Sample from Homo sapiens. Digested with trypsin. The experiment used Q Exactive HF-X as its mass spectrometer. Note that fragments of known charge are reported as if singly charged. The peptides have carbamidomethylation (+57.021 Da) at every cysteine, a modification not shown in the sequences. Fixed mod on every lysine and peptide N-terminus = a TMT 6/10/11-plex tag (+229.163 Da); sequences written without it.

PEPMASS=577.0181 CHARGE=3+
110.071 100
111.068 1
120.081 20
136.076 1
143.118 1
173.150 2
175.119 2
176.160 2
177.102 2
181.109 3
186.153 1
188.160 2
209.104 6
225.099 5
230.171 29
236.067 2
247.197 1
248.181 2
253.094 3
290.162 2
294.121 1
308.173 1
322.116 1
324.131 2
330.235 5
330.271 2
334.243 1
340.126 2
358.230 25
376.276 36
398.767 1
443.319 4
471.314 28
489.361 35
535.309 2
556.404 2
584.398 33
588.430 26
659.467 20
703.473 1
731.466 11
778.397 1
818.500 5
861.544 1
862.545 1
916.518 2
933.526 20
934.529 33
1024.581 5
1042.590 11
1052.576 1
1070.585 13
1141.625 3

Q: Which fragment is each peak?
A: 110.071 [imm H]; 120.081 [imm F]; 181.109 [HA-CO internal]; 209.104 [HA internal]; 225.099 [DH-CO internal]; 230.171 [intact tag]; 253.094 [DH internal]; 308.173 [HAV internal]; 322.116 [SDH-H2O internal]; 324.131 [DHA internal]; 330.235 [y4^2]; 340.126 [SDH internal]; 358.230 [b1]; 376.276 [y1]; 398.767 [y5^2]; 443.319 [a2]; 471.314 [b2]; 489.361 [y2]; 556.404 [a3]; 584.398 [b3]; 588.430 [y3]; 659.467 [y4]; 703.473 [a4]; 731.466 [b4]; 818.500 [b5]; 933.526 [b6]; 1042.590 [a7]; 1052.576 [b7-H2O]; 1070.585 [b7]; 1141.625 [b8]

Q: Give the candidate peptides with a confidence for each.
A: QLLFSDHAVLK
Probability: 0.99

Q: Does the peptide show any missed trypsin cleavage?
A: None present.

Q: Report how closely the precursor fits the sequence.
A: The calculated m/z is 577.0186, so the error is -0.9 ppm.

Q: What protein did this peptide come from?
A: Vezatin (VEZT, Q9HBM0), residues 604 to 614.